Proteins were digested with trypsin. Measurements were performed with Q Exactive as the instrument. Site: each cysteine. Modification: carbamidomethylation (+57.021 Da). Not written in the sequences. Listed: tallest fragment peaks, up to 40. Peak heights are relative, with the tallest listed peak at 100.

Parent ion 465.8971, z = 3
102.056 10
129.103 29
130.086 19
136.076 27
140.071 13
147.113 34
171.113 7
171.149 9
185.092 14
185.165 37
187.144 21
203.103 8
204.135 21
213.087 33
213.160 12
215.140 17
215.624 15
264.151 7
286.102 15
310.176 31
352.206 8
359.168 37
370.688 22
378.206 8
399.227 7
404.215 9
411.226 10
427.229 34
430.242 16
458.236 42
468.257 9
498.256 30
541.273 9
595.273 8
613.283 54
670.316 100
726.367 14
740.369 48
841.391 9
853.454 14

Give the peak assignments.
y1	147.113
y2	310.176
y3	411.226
y4	498.256
y5	613.283
y6	726.367
y7	841.391
b3	359.168
b4	458.236
b6	670.316
y1-H2O	129.103
y1-NH3	130.086
y5-H2O	595.273
a4	430.242
int(PD-CO)	185.092
int(PD)	213.087
int(DRVP)	468.257
imm. Y	136.076

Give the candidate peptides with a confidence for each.
SDRVPDIDSTYK (confidence 0.99)
Probable second peptide in the scan: ETTLVIGAAHGAEK, charge 3, m/z 466.25; its peaks: y4 404.215, y5 541.273, y8 740.369, y9 853.454